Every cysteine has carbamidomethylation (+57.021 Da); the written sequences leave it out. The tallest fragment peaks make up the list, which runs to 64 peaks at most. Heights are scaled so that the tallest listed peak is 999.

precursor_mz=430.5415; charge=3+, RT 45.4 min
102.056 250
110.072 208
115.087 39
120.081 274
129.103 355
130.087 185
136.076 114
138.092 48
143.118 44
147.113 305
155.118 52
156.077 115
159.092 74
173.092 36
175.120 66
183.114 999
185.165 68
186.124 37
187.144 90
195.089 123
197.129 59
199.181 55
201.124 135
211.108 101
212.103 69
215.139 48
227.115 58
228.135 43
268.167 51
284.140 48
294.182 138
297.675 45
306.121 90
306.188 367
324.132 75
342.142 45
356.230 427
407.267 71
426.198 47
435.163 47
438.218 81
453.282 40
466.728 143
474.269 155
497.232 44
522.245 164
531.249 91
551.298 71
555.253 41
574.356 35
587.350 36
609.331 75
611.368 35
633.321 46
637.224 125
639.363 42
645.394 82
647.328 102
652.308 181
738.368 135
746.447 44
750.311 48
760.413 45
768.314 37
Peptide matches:
  EVEGHESDLFK (very strong)
Mods: none; Explained intensity: 40%; Cleavages seen: 9 of 10; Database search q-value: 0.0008; Protein: Gelsolin-like domain-containing protein (NEMVEDRAFT_v1g243391, A7S7K4); Residues: 127-137; Precursor neutral mass: 1288.603 Da; Order not fixed by the main ion series: E1-V2
Fragment assignments: {"102.056": "a1", "110.072": "immonium H", "120.081": "immonium F", "129.103": "y1-H2O", "130.087": "y1-NH3", "147.113": "y1", "201.124": "a2", "211.108": "b2-H2O", "294.182": "y2", "306.121": "internal EGH-H2O", "324.132": "internal EGH", "407.267": "y3", "438.218": "y7++", "466.728": "y8++", "522.245": "y9-H2O++", "531.249": "y9++", "609.331": "y5", "738.368": "y6", "750.311": "b7-H2O", "768.314": "b7"}

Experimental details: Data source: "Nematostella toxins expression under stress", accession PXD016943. Material from Nematostella vectensis was analysed. Three female polyps per tube frozen in liquid nitrogen, lysed in 8 M urea/400 mM ammonium bicarbonate, centrifuged, BCA assay; 10 µg protein analysed by LC-MS/MS on Q Exactive Plus, label-free quantification, technical triplicates. Enzymatic digestion was performed using trypsin. Fragmentation: HCD.